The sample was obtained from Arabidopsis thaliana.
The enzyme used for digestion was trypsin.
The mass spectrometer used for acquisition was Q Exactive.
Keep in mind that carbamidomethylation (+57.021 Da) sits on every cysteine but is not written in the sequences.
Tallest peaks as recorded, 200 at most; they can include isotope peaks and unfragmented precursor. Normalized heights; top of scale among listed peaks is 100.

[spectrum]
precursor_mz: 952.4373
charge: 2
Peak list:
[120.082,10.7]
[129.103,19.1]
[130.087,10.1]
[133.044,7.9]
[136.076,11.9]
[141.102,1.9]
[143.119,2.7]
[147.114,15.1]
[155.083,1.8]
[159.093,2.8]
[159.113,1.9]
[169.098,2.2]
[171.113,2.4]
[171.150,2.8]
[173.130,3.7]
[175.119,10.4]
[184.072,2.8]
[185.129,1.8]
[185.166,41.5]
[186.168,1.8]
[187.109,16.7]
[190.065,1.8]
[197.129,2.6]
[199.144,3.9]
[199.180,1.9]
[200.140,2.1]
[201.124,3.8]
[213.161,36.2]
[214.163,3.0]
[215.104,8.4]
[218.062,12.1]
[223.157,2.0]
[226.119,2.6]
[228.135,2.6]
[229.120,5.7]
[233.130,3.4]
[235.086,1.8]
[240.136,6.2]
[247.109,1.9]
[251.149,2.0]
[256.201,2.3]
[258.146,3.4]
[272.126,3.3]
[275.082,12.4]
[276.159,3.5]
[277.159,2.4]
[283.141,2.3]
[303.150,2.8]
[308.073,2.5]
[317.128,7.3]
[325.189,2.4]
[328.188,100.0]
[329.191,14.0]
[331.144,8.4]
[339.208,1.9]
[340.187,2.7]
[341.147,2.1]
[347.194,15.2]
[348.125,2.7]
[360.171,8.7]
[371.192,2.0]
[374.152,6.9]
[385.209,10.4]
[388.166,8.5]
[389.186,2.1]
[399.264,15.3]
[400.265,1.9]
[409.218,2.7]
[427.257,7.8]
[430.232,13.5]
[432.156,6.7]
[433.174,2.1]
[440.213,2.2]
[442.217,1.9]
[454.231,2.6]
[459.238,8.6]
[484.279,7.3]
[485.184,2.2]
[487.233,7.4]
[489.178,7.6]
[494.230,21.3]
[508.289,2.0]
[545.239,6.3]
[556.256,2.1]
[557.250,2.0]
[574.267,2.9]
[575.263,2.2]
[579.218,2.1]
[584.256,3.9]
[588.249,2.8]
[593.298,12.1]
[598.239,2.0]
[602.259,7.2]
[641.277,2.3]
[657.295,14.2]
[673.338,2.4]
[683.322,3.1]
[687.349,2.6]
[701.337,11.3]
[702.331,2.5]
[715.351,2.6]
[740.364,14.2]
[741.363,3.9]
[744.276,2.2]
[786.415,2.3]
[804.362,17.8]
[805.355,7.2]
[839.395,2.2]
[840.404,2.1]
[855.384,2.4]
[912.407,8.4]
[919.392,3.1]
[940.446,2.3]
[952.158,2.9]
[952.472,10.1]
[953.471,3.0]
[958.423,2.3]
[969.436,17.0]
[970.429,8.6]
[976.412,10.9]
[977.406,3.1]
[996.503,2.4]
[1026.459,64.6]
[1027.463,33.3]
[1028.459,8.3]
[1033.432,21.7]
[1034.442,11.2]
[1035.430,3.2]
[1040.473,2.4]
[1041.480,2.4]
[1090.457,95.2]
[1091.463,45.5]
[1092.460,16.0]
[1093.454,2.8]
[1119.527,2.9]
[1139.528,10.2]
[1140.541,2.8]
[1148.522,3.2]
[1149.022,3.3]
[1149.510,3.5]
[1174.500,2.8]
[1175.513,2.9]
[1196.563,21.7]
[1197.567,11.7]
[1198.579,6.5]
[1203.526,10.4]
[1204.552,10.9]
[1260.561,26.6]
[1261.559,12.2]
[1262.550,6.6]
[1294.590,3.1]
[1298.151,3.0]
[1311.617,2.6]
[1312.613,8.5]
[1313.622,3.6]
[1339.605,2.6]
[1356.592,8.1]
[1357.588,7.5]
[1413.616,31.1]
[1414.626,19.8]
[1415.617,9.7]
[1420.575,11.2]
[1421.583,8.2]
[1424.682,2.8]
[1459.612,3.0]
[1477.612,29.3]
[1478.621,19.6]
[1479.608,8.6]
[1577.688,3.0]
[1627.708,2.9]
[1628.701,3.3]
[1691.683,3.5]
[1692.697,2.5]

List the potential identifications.
- VLDVGCGIGGGDFYM[+15.9949]AEK [0.99]

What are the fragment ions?
y1 +K: 147.114
y2 +E: 276.159
y3 +A: 347.194
y4 +M[+15.9949]: 494.230
y5 +Y: 657.295
y6 +F: 804.362
y7 +D: 919.392
y8 +G: 976.412
y9 +G: 1033.432
y10 +G: 1090.457
y12 +GI: 1260.561
y14 +GC: 1477.612
b2 +VL: 213.161
b3 +D: 328.188
b4 +V: 427.257
b5 +G: 484.279
b7 +CG: 701.337
b16: 1628.701
y1-H2O: 129.103
y1-NH3: 130.087
y2-H2O: 258.146
y4-CH4SO: 430.232
y5-CH4SO: 593.298
y6-CH4SO: 740.364
y9-CH4SO: 969.436
y10-CH4SO: 1026.459
y12-CH4SO: 1196.563
y13-CH4SO: 1356.592
y14-CH4SO: 1413.616
y14-H2O: 1459.612
y16-CH4SO: 1627.708
b7-H2O: 683.322
a2: 185.166
a4: 399.264
a7: 673.338
int GI-CO: 143.119
int GI: 171.113
int DV-CO: 187.109
int GC-CO: 190.065
int LD-CO: 201.124
int DV: 215.104
int GC: 218.062
int GIG: 228.135
int LD: 229.120
int DVG: 272.126
int GCG: 275.082
int VGC: 317.128
int CGI: 331.144
int M[+15.9949]AE: 348.125
int VGCG: 374.152
int LDVG: 385.209
int GCGI: 388.166
int DVGC: 432.156
imm(F): 120.082
imm(C(cam)): 133.044
imm(Y): 136.076
a2 isotope: 186.168
b2 isotope: 214.163
b3 isotope: 329.191
a4 isotope: 400.265
y6-CH4SO isotope: 741.363
y10-CH4SO isotope: 1027.463
y10-CH4SO 2nd isotope: 1028.459
y9 isotope: 1034.442
y10 isotope: 1091.463
y10 2nd isotope: 1092.460
y10 3rd isotope: 1093.454
y12-CH4SO isotope: 1197.567
y12-CH4SO 2nd isotope: 1198.579
y12 isotope: 1261.559
y13-CH4SO isotope: 1357.588
y14-CH4SO isotope: 1414.626
y14 isotope: 1478.621

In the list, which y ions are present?
y1, y2, y3, y4, y5, y6, y7, y8, y9, y10, y12 and y14.

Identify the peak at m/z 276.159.
That peak, m/z 276.159, is y2: the last 2 residues (EK), charge 1+.

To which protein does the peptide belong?
Phosphoethanolamine N-methyltransferase 1 (NMT1, Q9FR44), residues 286 to 303; it is shared, with other genes numbering 1.